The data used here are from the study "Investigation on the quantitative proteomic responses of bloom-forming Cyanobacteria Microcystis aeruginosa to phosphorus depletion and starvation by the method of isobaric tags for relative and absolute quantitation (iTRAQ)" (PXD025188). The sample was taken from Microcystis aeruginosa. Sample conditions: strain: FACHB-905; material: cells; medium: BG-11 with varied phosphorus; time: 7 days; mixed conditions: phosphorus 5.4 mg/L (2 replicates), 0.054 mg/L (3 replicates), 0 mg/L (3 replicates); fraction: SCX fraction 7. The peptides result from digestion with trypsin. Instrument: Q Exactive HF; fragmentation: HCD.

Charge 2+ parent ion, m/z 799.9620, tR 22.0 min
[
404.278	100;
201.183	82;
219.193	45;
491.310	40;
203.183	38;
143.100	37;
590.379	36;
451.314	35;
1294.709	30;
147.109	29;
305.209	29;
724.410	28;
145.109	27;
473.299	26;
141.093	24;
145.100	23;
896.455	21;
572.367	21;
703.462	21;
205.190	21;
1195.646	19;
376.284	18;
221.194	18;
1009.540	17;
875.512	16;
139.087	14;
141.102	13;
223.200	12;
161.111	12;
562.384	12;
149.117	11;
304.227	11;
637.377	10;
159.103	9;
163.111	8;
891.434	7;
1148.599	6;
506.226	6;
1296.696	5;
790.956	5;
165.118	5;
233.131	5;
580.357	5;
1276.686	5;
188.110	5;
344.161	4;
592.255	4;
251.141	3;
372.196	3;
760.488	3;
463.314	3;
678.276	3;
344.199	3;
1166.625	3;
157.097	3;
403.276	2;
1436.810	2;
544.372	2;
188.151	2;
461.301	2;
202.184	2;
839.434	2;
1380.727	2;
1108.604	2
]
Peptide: (itraq8)-VSVIGDSGEK(itraq8)
Assignment confidence: high
PTMs: an iTRAQ 8-plex tag on the N-terminus and an iTRAQ 8-plex tag on K10
Elemental formula: C55[13C]14H119N17[15N]2O23
Calculated monoisotopic mass: 1597.9137 Da
Precursor mass error: -2.6 ppm
Share of listed intensity explained: 47%
Bond coverage: 9 of 9
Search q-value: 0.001
Species: Microcystis aeruginosa
Neutral mass: 1597.909 Da
Stretches of unproven order: none
Ion assignments: 404.278 b1+ | 491.310 b2+ | 590.379 b3+ | 451.314 y1+ | 305.209 whole tag | 724.410 y4+ | 473.299 b2-H2O+ | 896.455 y6+ | 572.367 b3-H2O+ | 703.462 b4+ | 1195.646 y9+ | 376.284 a1+ | 1009.540 y7+ | 875.512 b6+ | 562.384 a3+ | 637.377 y3+ | 1148.599 b9+ | 790.956 precursor-H2O++ | 580.357 y2+ | 760.488 b5+ | 463.314 a2+ | 839.434 y5+ | 1108.604 y8+